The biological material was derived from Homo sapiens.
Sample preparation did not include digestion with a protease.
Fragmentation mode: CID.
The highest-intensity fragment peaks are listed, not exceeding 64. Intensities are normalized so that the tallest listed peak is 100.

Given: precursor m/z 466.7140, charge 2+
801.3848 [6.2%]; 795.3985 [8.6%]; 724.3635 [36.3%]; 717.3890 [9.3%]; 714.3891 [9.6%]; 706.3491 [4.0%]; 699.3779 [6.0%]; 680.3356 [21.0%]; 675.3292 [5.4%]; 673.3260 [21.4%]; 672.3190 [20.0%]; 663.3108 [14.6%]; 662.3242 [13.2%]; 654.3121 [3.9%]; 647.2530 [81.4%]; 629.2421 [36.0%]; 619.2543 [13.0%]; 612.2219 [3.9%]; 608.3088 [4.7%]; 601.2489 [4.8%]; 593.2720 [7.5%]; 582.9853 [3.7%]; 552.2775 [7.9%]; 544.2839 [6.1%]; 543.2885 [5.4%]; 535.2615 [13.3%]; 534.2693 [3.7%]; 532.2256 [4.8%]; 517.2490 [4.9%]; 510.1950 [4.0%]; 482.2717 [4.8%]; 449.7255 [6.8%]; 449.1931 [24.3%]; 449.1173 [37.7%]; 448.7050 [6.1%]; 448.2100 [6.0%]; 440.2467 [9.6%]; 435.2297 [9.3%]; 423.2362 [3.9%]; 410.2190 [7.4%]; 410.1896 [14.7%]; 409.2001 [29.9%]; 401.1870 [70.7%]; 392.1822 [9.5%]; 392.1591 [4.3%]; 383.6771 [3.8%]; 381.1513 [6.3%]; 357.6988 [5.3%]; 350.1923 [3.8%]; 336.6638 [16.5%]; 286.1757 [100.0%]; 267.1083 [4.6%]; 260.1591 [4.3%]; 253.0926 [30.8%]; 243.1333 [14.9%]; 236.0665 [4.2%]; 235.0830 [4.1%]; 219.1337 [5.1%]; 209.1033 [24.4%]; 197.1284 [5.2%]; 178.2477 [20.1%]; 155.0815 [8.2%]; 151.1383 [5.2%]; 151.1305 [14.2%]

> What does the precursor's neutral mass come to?
Computed: 931.413 Da. Method: (m/z − 1.00728) × 2.

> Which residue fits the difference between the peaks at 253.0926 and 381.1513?
Gap of 128.0587 observed, consistent with residue mass 128.0586 for glutamine (Q).

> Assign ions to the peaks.
286.1757 is y3 | 647.2530 is b5 | 629.2421 is b5-H2O | 253.0926 is b2 | 409.2001 is y7^2 | 680.3356 is y6 | 663.3108 is y6-NH3 | 662.3242 is y6-H2O | 619.2543 is a5 | 552.2775 is y5 | 381.1513 is b3 | 532.2256 is int. HQEH | 392.1591 is b7-H2O^2 | 235.0830 is b2-H2O | 510.1950 is b4 | 423.2362 is y4 | 534.2693 is y5-H2O

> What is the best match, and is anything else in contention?
* DHQEHPGL [near certain]

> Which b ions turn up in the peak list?
b2, b3, b4 and b5.

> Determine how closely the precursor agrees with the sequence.
The deviation from the calculated m/z of 466.7147 is -1.4 ppm.

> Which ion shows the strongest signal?
At m/z 286.1757 the ion is y3, which denotes the last 3 residues (PGL), charge 1+.

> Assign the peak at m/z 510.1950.
The ion at m/z 510.1950 is b4, corresponding to the first 4 residues (DHQE), charge 1+.